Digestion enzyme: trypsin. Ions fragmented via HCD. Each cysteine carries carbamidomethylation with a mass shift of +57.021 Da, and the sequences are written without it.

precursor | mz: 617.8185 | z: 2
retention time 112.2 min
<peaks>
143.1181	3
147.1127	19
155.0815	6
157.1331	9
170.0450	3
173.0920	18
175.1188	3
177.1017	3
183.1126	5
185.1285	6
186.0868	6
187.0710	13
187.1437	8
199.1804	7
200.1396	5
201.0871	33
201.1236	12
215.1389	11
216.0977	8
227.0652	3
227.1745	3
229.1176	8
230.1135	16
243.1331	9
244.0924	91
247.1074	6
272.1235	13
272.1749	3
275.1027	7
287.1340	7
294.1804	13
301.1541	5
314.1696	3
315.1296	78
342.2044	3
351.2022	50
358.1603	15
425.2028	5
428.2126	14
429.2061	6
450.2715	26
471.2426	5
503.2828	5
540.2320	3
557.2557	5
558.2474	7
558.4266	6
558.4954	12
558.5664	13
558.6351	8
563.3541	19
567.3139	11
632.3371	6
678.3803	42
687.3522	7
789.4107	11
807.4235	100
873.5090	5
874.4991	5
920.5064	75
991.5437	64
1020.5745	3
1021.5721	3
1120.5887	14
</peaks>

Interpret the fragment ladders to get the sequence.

The precursor at m/z 617.8185 with charge 2+ has a neutral mass of 1233.622 Da.

Series: y; read from: C-terminus; start: water plus a proton (19.018):
y1 147.1127: +128.0949 = K
y2 294.1804: +147.0677 = F
y3 351.2022: +57.0218 = G
y4 450.2715: +99.0693 = V
y5 563.3541: +113.0826 = L/I
y6 678.3803: +115.0262 = D
y7 807.4235: +129.0432 = E
y8 920.5064: +113.0829 = L/I
y9 991.5437: +71.0373 = A
y10 1120.5887: +129.0450 = E
Gap between the last y ion and the whole peptide (MH+): 114.04 = tentatively N, or G + G

b ions in order from the N-terminus, measured from a proton (1.007):
b2 244.0924: +243.0851 = a mass that would fit D + Q, or E + N, or G + W
b3 315.1296: +71.0372 = A
b4 428.2126: +113.0830 = L/I
b5 557.2557: +129.0431 = E

Putting the steps together: <gap 114.04>EALEDLVGFK. This is not a full sequence. Mass does not tell L from I, so L stands for either.

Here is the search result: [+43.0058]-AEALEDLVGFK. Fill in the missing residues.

114.04 Da is [+43.0058]-A, whose residues add up to 114.043.
Calculated mass 1233.624 Da; observed 1233.622 Da.

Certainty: 99%
Labelled peaks: 147.1127 = y1 | 157.1331 = int(AL-CO) | 173.0920 = int(EA-CO) | 185.1285 = int(AL) | 201.0871 = int(EA) | 201.1236 = int(DL-CO) | 215.1389 = int(LE-CO) | 216.0977 = a2 | 229.1176 = int(DL) | 243.1331 = int(LE) | 244.0924 = b2 | 287.1340 = a3 | 294.1804 = y2 | 314.1696 = int(EAL) | 315.1296 = b3 | 351.2022 = y3 | 358.1603 = int(LED) | 428.2126 = b4 | 450.2715 = y4 | 471.2426 = int(LEDL) | 557.2557 = b5 | 563.3541 = y5 | 678.3803 = y6 | 789.4107 = y7-H2O | 807.4235 = y7 | 920.5064 = y8 | 991.5437 = y9 | 1120.5887 = y10